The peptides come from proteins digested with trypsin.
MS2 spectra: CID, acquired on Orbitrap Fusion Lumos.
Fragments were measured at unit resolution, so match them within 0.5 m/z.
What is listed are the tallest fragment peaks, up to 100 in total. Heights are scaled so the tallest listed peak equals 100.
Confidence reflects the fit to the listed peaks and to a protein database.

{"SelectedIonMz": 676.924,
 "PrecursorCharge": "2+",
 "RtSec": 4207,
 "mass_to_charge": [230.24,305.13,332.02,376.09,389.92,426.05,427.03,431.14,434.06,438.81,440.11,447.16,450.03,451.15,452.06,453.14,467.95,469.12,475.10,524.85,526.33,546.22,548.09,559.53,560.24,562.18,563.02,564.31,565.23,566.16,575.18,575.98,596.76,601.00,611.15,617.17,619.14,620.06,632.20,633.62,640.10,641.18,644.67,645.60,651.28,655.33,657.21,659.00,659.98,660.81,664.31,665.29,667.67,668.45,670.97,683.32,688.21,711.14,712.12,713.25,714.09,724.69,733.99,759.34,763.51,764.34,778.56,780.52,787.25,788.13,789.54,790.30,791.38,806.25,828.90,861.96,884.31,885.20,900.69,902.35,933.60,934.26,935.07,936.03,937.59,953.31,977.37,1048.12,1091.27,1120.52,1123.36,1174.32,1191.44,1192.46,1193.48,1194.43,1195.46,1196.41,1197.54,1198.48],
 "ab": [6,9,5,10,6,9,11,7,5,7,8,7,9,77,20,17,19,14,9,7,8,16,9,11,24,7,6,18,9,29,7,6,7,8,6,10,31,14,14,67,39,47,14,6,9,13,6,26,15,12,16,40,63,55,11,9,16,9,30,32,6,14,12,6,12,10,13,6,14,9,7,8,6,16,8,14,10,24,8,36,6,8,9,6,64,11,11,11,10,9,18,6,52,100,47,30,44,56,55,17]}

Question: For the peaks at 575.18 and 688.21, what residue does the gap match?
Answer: The gap comes to 113.03. The residue that fits is leucine or isoleucine (L/I), residue mass 113.08.

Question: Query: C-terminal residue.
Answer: Lysine, symbol K.

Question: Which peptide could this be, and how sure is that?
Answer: [+304.2071]-AAQLVDK[+304.2071]
Assignment confidence: high

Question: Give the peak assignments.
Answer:
  376.09 b_1
  434.06 y_1-NH3
  447.16 b_2
  451.15 y_1
  452.06 y_1 M+1
  566.16 y_2
  575.18 b_3
  665.29 y_3
  667.67 precursor-H2O²⁺
  688.21 b_4
  759.34 a_5
  778.56 y_4
  787.25 b_5
  788.13 b_5 M+1
  884.31 b_6-H2O
  902.35 b_6
  977.37 y_6

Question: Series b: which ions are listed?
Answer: b1, b2, b3, b4, b5 and b6.

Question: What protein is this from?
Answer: BOS complex subunit NCLN (NCLN, Q969V3), residues 465 to 471.

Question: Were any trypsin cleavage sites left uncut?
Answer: No, none.

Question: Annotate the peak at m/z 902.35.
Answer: That's b_6 at m/z 902.35, in other words the first 6 residues (AAQLVD), charge 1+.